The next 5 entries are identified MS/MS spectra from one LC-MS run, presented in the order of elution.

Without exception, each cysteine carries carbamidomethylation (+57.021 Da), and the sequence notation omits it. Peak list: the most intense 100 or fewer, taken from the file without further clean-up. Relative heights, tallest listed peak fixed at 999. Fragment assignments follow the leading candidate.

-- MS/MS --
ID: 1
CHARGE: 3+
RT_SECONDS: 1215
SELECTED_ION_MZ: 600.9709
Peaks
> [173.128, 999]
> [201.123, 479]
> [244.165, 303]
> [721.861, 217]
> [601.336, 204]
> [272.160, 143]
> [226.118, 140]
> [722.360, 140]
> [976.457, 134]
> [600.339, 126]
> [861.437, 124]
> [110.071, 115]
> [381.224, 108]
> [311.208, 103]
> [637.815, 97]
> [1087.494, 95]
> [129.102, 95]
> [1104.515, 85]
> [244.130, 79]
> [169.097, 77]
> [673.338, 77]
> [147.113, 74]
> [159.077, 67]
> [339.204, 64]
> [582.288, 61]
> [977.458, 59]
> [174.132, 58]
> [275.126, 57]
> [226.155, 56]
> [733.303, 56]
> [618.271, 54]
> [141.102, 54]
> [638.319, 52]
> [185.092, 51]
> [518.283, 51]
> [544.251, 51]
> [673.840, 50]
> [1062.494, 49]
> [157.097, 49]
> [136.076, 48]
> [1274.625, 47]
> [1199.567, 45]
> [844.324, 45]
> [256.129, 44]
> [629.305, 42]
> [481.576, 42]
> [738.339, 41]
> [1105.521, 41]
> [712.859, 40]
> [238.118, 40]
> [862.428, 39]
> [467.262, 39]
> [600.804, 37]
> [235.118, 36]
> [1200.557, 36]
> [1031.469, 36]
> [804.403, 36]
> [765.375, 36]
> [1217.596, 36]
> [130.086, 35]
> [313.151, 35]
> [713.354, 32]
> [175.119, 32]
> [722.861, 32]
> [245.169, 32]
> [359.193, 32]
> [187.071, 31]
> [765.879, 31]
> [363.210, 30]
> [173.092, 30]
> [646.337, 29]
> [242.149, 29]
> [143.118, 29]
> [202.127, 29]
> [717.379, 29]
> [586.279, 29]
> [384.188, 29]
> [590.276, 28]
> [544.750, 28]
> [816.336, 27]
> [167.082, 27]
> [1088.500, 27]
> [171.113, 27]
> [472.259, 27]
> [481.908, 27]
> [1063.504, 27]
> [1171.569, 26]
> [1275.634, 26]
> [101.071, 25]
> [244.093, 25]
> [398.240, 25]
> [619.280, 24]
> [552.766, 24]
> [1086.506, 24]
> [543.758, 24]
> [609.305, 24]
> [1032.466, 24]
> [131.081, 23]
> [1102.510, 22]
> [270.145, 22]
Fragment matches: 147.113 = y1 +K, 244.165 = y2 +P, 381.224 = y3 +H, 518.283 = y4 +H, 646.337 = y5 +Q, 717.379 = y6 +A, 804.403 = y7 +S, 861.437 = y8 +G, 976.457 = y9 +D, 1104.515 = y10 +Q, 552.766 = y10²⁺, 1217.596 = y11 +L, 609.305 = y11²⁺, 1274.625 = y12 +G, 637.815 = y12²⁺, 673.338 = y13²⁺ +A, 721.861 = y14²⁺ +P, 765.375 = y15²⁺ +S, 201.123 = b2 +SL, 272.160 = b3 +A, 359.193 = b4 +S, 129.102 = y1-H2O, 130.086 = y1-NH3, 226.155 = y2-H2O, 1086.506 = y10-H2O, 1087.494 = y10-NH3, 543.758 = y10-H2O²⁺, 544.251 = y10-NH3²⁺, 712.859 = y14-H2O²⁺, 173.128 = a2, 131.081 = int AS-CO, 141.102 = int PA-CO, 143.118 = int GL-CO, 157.097 = int SP-CO, 159.077 = int AS, 167.082 = int SP-H2O, 169.097 = int PA, 171.113 = int GL, 185.092 = int SP, 226.118 = int PAG, 235.118 = int HP, 238.118 = int ASP-H2O, 242.149 = int LQ, 244.093 = int QD, 256.129 = int ASP, 275.126 = int HH, 313.151 = int SPAG, 339.204 = int PAGL, 467.262 = int PAGLQ, 582.288 = int PAGLQD, 101.071 = immonium Q, 110.071 = immonium H, 174.132 = a2+i, 202.127 = b2+i, 245.169 = y2+i, 544.750 = y10-NH3²⁺+i, 638.319 = y12²⁺+i, 673.840 = y13²⁺+i, 713.354 = y14-H2O²⁺+i, 722.360 = y14²⁺+i, 722.861 = y14²⁺+2i, 765.879 = y15²⁺+i, 977.458 = y9+i, 1088.500 = y10-NH3+i, 1105.521 = y10+i, 1275.634 = y12+i
Sequences that fit:
- SLASPAGLQDGSAQHHPK (confident)
Matched intensity: 78% | Bond coverage: 16 of 17 | Neutral mass: 1799.891 Da | Stretches of unproven order: S1-L2

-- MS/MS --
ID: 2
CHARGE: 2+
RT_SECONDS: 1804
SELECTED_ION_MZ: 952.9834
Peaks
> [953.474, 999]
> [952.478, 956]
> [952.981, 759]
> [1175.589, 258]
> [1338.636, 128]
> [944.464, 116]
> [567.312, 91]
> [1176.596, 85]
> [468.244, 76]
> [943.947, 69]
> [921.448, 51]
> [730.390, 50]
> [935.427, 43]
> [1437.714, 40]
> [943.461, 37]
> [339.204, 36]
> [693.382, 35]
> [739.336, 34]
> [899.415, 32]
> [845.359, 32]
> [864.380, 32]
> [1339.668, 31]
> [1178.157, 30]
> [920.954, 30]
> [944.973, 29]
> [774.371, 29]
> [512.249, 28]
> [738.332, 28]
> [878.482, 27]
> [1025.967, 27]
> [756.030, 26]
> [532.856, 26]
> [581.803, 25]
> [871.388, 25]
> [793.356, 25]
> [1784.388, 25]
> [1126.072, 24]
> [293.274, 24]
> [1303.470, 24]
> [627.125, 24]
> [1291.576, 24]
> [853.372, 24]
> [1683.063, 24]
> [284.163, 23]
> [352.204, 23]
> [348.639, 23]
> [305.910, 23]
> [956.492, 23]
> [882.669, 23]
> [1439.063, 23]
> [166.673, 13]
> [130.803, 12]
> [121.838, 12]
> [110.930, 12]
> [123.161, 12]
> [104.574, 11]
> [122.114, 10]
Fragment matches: 693.382 = y6, 1175.589 = y11, 1338.636 = y12 +Y, 1437.714 = y13 +V, 339.204 = b3 +PLQ, 468.244 = b4 +E, 567.312 = b5 +V, 730.390 = b6 +Y, 944.464 = prec-NH3²⁺, 952.981 = prec²⁺, 944.973 = prec-NH3²⁺+i, 1176.596 = y11+i
Sequences that fit:
- PLQEVYPEANAPIGHNR (probable)
Matched intensity: 36% | Bond coverage: 5 of 16 | Neutral mass: 1903.952 Da | Stretches of unproven order: P1-Q3, P7-A11, P12-R17

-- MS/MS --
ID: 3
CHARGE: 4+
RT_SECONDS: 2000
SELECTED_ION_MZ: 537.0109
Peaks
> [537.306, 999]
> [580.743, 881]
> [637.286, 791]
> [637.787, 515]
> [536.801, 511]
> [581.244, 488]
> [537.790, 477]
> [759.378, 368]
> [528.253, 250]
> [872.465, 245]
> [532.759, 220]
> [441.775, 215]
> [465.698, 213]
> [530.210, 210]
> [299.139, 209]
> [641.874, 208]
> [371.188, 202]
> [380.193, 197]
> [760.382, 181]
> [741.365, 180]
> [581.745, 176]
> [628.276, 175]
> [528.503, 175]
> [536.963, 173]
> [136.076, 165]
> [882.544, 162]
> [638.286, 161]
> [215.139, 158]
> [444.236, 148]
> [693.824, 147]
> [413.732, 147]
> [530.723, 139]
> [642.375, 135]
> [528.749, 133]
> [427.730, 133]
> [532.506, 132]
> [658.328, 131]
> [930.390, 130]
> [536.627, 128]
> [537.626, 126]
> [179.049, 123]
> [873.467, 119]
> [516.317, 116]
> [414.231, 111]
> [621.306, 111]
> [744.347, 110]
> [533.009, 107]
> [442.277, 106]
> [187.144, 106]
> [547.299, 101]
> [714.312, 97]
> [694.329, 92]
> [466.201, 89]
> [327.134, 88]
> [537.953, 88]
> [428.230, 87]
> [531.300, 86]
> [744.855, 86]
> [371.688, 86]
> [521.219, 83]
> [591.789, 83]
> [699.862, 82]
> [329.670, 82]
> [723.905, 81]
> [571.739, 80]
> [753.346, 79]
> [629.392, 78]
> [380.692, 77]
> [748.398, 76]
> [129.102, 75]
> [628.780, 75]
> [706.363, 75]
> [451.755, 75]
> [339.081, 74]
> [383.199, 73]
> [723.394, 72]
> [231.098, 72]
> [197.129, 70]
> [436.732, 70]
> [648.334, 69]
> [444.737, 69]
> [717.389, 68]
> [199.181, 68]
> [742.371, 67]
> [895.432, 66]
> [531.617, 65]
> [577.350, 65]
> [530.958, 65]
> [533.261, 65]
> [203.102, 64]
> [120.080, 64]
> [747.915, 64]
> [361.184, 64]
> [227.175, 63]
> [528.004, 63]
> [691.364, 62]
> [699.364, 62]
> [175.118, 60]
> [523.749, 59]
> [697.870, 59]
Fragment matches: 175.118 = y1 +R, 361.184 = y3 +GE, 714.312 = y6 +SEH, 930.390 = y8 +SE, 465.698 = y8²⁺, 580.743 = y10²⁺ +TE, 637.286 = y11²⁺ +L, 693.824 = y12²⁺ +L, 744.347 = y13²⁺ +T, 383.199 = b3 +RPE, 658.328 = b5 +FQ, 329.670 = b5²⁺, 759.378 = b6 +T, 380.193 = b6²⁺, 872.465 = b7 +L, 436.732 = b7²⁺, 521.219 = y9-H2O²⁺, 571.739 = y10-H2O²⁺, 628.276 = y11-H2O²⁺, 741.365 = b6-H2O, 371.188 = b6-H2O²⁺, 427.730 = b7-H2O²⁺, 532.506 = prec-H2O⁴⁺, 532.759 = prec-NH3⁴⁺, 187.144 = int TL-CO, 197.129 = int TL-H2O, 199.181 = int LL-CO, 203.102 = int TE-CO, 215.139 = int TL, 227.175 = int LL, 231.098 = int TE, 120.080 = immonium F, 371.688 = b6-H2O²⁺+i, 380.692 = b6²⁺+i, 428.230 = b7-H2O²⁺+i, 466.201 = y8²⁺+i, 533.009 = prec-NH3⁴⁺+i, 533.261 = prec-NH3⁴⁺+2i, 581.244 = y10²⁺+i, 581.745 = y10²⁺+2i, 628.780 = y11-H2O²⁺+i, 637.787 = y11²⁺+i, 638.286 = y11²⁺+2i, 694.329 = y12²⁺+i, 742.371 = b6-H2O+i, 744.855 = y13²⁺+i, 760.382 = b6+i, 873.467 = b7+i
Sequences that fit:
- RPEFQTLLTESESEHGER (confident)
Matched intensity: 52% | Bond coverage: 9 of 17 | Neutral mass: 2144.014 Da | Stretches of unproven order: R1-E3, F4-Q5, T9-E10, S11-E12, S13-H15, G16-E17

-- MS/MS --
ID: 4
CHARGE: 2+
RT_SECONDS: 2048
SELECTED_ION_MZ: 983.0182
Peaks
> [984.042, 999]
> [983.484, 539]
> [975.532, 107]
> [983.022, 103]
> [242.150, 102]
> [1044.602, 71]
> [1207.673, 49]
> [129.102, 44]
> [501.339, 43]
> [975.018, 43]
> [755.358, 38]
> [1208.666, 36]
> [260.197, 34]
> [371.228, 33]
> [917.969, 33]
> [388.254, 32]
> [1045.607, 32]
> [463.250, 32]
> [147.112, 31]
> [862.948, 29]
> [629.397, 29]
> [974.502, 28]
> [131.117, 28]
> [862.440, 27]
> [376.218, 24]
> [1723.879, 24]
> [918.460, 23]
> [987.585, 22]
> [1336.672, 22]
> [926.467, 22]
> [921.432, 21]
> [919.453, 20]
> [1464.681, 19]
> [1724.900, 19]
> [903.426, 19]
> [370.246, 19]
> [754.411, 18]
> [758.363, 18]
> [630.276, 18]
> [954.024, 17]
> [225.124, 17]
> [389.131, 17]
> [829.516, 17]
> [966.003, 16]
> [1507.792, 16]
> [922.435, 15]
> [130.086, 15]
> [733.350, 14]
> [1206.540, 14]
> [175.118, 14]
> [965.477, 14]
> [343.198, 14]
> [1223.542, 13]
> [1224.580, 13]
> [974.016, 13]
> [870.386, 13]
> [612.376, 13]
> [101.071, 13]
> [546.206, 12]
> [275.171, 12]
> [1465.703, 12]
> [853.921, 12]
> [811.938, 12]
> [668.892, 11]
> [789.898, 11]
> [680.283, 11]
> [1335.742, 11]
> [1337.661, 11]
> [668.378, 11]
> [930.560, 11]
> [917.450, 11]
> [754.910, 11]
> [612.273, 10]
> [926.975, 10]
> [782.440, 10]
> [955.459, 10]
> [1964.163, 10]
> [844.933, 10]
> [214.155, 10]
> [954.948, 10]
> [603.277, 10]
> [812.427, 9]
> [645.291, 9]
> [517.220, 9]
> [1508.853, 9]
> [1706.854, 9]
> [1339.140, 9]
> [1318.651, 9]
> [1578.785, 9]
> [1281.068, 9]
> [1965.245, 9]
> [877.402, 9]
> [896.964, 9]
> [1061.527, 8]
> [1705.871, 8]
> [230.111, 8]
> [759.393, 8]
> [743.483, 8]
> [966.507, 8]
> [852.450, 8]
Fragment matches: 147.112 = y1 +K, 260.197 = y2 +L, 388.254 = y3 +Q, 501.339 = y4 +L, 629.397 = y5 +Q, 829.516 = y7 +SI, 930.560 = y8 +T, 987.585 = y9 +G, 1044.602 = y10 +G, 1207.673 = y11 +Y, 1335.742 = y12 +K, 668.378 = y12²⁺, 1507.792 = y14 +GD, 754.411 = y14²⁺, 811.938 = y15²⁺ +D, 1723.879 = y16 +T, 862.440 = y16²⁺, 926.467 = y17²⁺ +Q, 242.150 = b2 +IQ, 343.198 = b3 +T, 630.276 = b6 +DGD, 758.363 = b7 +K, 921.432 = b8 +Y, 1223.542 = b12, 612.273 = b12²⁺, 1464.681 = b14 +IQ, 1705.871 = b16 +LQ, 129.102 = y1-H2O, 130.086 = y1-NH3, 370.246 = y3-H2O, 371.228 = y3-NH3, 612.376 = y5-NH3, 1706.854 = y16-NH3, 853.921 = y16-NH3²⁺, 917.450 = y17-H2O²⁺, 917.969 = y17-NH3²⁺, 225.124 = b2-NH3, 903.426 = b8-H2O, 1206.540 = b12-NH3, 603.277 = b12-H2O²⁺, 1318.651 = b13-H2O, 214.155 = a2, 974.016 = prec-H2O²⁺, 974.502 = prec-NH3²⁺, 983.022 = prec²⁺, 230.111 = int QT, 389.131 = int TDGD, 101.071 = immonium Q, 754.910 = y14²⁺+i, 862.948 = y16²⁺+i, 922.435 = b8+i, 926.975 = y17²⁺+i, 1045.607 = y10+i, 1208.666 = y11+i
Sequences that fit:
- IQTDGDKYGGTSIQLQLK (confident)
Matched intensity: 36% | Bond coverage: 16 of 17 | Neutral mass: 1964.022 Da | Stretches of unproven order: G5-D6

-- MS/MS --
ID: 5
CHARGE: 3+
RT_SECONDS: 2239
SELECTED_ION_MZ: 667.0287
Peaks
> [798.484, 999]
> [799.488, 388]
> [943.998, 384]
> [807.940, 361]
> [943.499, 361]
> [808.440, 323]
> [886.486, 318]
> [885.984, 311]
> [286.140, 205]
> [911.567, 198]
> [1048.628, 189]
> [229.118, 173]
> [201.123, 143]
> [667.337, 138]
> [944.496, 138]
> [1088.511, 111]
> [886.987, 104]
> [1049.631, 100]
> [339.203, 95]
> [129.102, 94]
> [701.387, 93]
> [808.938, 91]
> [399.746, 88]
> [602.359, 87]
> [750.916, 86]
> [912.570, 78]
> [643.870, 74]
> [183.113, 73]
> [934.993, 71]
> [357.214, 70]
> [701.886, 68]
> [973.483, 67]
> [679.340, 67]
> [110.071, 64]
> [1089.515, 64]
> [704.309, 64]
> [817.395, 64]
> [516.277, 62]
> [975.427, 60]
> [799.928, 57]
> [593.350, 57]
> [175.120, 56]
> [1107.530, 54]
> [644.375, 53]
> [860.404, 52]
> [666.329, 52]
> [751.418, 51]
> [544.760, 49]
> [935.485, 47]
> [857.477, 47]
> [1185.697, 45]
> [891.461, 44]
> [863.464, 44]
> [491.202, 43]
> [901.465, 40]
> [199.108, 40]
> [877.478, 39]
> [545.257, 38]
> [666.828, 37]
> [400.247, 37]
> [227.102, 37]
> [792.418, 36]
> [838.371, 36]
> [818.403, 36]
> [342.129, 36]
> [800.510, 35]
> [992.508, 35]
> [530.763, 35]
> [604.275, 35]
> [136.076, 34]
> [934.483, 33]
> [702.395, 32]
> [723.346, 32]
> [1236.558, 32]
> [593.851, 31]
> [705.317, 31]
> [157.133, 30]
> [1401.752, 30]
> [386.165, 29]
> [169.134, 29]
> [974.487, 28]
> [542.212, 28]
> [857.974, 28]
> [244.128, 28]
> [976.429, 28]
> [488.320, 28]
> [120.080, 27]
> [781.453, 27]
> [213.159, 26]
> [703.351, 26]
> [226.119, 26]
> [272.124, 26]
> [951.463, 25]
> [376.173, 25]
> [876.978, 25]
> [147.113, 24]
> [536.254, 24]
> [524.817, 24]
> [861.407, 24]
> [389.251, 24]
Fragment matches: 175.120 = y1 +R, 389.251 = y3 +TL, 488.320 = y4 +V, 602.359 = y5 +N, 798.484 = y7 +PV, 399.746 = y7²⁺, 911.567 = y8 +I, 1048.628 = y9 +H, 524.817 = y9²⁺, 1185.697 = y10 +H, 593.350 = y10²⁺, 643.870 = y11²⁺ +T, 1401.752 = y12 +D, 701.387 = y12²⁺, 750.916 = y13²⁺ +V, 807.940 = y14²⁺ +N, 857.477 = y15²⁺ +V, 885.984 = y16²⁺ +G, 943.499 = y17²⁺ +D, 229.118 = b2 +ID, 286.140 = b3 +G, 1088.511 = b10, 544.760 = b10²⁺, 781.453 = y7-NH3, 876.978 = y16-H2O²⁺, 877.478 = y16-NH3²⁺, 934.993 = y17-NH3²⁺, 201.123 = a2, 272.124 = int DGV, 376.173 = int THH, 386.165 = int DGVN, 491.202 = int DTHH, 110.071 = immonium H, 400.247 = y7²⁺+i, 545.257 = b10²⁺+i, 593.851 = y10²⁺+i, 644.375 = y11²⁺+i, 701.886 = y12²⁺+i, 751.418 = y13²⁺+i, 799.488 = y7+i, 808.440 = y14²⁺+i, 808.938 = y14²⁺+2i, 857.974 = y15²⁺+i, 886.486 = y16²⁺+i, 886.987 = y16²⁺+2i, 912.570 = y8+i, 943.998 = y17²⁺+i, 944.496 = y17²⁺+2i, 1049.631 = y9+i, 1089.515 = b10+i
Sequences that fit:
- IDGVNVDTHHIPVNVTLR (confident)
Matched intensity: 75% | Bond coverage: 15 of 17 | Neutral mass: 1998.064 Da | Stretches of unproven order: P12-V13, T16-L17

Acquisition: Sample conditions: run type: standard. Which fragmentation method? HCD. The sample consists of synthetic peptides.